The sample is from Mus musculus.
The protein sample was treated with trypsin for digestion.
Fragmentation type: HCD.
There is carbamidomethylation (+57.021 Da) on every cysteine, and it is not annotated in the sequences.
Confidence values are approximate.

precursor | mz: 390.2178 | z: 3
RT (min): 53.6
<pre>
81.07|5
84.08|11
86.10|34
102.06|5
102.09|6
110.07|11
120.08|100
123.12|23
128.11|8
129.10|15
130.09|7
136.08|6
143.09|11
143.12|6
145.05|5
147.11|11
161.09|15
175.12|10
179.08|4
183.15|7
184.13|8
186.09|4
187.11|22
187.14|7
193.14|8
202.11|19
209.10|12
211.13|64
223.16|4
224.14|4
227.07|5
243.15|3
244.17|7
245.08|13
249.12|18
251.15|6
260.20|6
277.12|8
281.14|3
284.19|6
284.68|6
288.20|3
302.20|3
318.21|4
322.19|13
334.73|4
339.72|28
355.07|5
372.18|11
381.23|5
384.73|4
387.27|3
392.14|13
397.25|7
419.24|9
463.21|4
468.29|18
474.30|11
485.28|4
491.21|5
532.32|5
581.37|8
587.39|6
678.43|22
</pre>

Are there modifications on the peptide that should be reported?
No, none to report.

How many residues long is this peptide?
10 residues in total.

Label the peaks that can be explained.
147.11 → y1
260.20 → y2
397.25 → y3
468.29 → y4
581.37 → y5
678.43 → y6
339.72 → y6++
277.12 → b2
392.14 → b3
491.21 → b4
129.10 → y1-H2O
130.09 → y1-NH3
249.12 → a2
209.10 → int. AH
223.16 → int. HI-CO
227.07 → int. ED-H2O
245.08 → int. ED
251.15 → int. HI
322.19 → int. IAH
419.24 → int. PIAH
532.32 → int. PIAHI
84.08 → K-NH3 immonium
86.10 → L/I immonium
102.06 → E immonium
110.07 → H immonium
120.08 → F immonium

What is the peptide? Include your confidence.
FEDVPIAHIK
Posterior probability: 99%

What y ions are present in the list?
y1, y2, y3, y4, y5 and y6.